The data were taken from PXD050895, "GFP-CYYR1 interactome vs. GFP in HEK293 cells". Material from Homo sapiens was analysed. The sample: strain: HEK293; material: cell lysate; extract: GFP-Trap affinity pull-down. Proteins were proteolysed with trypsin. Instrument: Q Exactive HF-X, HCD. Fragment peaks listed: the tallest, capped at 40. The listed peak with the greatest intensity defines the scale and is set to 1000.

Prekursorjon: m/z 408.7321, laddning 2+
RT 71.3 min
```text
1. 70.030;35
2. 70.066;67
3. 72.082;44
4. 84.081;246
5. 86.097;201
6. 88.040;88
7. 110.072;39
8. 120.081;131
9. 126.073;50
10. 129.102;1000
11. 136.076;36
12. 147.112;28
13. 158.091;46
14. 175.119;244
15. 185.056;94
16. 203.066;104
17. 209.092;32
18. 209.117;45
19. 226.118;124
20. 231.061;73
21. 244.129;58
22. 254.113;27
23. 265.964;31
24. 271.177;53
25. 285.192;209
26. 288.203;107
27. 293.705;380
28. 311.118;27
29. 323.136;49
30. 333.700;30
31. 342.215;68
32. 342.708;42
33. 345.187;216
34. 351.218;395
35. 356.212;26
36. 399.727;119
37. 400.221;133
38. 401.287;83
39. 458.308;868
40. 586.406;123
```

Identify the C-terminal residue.
Arginine, i.e. R.

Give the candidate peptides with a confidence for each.
DDKGILR
Probability: 0.99
Lower-ranked matches: n/a

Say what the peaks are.
175.119 → y(1)
288.203 → y(2)
401.287 → y(3)
458.308 → y(4)
586.406 → y(5)
293.705 → y(5)^2
351.218 → y(6)^2
231.061 → b(2)
158.091 → y(1)-NH3
271.177 → y(2)-NH3
285.192 → y(5)-NH3^2
342.215 → y(6)-H2O^2
342.708 → y(6)-NH3^2
88.040 → a(1)
203.066 → a(2)
399.727 → precursor-H2O^2
400.221 → precursor-NH3^2
244.129 → internal DK
84.081 → Imm-K-NH3
86.097 → Imm-L/I

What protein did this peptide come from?
Peroxiredoxin-1 (PRDX1, Q06830), residues 134 to 140; number of other genes with the same peptide: 1.

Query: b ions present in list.
b2.